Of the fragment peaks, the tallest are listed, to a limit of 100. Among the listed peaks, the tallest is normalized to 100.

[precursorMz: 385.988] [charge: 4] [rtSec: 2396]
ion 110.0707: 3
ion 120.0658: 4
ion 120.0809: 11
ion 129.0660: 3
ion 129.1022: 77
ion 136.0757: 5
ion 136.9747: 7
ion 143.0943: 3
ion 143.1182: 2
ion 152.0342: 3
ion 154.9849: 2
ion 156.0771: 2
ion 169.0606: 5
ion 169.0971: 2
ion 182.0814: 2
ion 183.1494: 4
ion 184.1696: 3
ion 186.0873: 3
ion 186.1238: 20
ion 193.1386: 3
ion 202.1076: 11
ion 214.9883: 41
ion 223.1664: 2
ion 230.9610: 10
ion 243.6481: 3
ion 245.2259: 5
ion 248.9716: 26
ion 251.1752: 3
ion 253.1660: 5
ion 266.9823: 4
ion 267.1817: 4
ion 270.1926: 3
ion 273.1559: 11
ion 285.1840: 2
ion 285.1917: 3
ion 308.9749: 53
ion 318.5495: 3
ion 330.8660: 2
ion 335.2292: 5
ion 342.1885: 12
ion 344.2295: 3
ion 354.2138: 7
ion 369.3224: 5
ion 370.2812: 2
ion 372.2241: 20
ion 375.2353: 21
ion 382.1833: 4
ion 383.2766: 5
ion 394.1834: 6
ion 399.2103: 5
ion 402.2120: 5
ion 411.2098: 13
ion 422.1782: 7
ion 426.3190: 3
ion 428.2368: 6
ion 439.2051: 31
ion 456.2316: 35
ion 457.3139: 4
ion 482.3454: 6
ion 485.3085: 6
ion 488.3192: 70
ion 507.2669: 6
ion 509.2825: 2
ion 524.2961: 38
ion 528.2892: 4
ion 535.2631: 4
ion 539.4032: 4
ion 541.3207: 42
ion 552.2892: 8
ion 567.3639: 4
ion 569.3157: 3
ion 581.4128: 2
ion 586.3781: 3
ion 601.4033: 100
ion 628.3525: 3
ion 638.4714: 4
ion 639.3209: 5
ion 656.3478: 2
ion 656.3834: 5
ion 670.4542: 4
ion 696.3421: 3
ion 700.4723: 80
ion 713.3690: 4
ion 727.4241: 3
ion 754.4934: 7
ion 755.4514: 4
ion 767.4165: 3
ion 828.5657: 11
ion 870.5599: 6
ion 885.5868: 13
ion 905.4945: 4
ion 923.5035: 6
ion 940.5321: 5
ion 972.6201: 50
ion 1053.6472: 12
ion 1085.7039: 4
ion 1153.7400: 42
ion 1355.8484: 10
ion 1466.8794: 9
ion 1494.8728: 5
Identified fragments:
y1	120.0658
y3	375.2353
y4	488.3192
y5	601.4033
y6	700.4723
y7	828.5657
y8	885.5868
y9	972.6201
y10	1085.7039
y12	1355.8484
b2	186.0873
b3	342.1885
b4	456.2316
b5	569.3157
b6	656.3478
b7	713.3690
b9	940.5321
y13-NH3	1466.8794
b2-NH3	169.0606
b4-NH3	439.2051
b5-NH3	552.2892
b6-NH3	639.3209
b7-NH3	696.3421
b9-NH3	923.5035
a4	428.2368
a5	541.3207
a6	628.3525
int GK	186.1238
int LR	270.1926
int SGK	273.1559
int GKV	285.1917
int SGKV	372.2241
int ILR	383.2766
int QRN	399.2103
int VILR	482.3454
Leading candidate: GQRNLSGKVILRVT
Confidence: 0.99
PTMs: none
Molecular formula: C66H121N23O19
Organism: Homo sapiens
Stretches of unproven order: G1-Q2, R12-V13

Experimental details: Species listed for the study: Homo sapiens and Human immunodeficiency virus 1. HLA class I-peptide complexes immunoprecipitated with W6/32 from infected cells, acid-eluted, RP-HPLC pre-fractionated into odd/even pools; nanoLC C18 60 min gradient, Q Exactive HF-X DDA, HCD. The peptides were analyzed without enzymatic digestion.